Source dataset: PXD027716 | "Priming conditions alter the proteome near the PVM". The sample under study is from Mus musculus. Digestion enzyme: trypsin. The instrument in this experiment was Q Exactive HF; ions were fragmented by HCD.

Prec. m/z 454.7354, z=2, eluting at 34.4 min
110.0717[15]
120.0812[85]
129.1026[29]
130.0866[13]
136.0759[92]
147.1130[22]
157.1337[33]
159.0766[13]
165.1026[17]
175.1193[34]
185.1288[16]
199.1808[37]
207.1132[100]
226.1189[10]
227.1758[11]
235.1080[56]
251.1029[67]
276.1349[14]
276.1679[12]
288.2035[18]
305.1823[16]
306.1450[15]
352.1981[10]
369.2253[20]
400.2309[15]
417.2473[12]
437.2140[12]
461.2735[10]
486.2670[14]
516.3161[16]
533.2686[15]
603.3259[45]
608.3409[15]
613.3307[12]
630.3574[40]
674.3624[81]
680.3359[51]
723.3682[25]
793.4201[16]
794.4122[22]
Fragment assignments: {"y1 +R": 175.12, "y3 +PP": 369.23, "y5 +FS": 603.33, "y6 +A": 674.36, "b2 +AY": 235.11, "b3 +A": 306.15, "y3-NH3": 352.20, "a2": 207.11, "imm(F)": 120.08, "imm(Y)": 136.08}
Proposed peptide: AYAFSPPR [95%]
Calculated monoisotopic mass: 907.4552 Da | Explained intensity: 47% | Taxon: Mus musculus | Neutral mass: 907.456 Da | Residues whose order the peaks leave open: A1-Y2, F4-S5
Probably mixed in: LADFGVSAK/2 at m/z 454.25, with y1 147.11, b2 185.13, y3 305.18, y5 461.27, y6 608.34, y7 723.37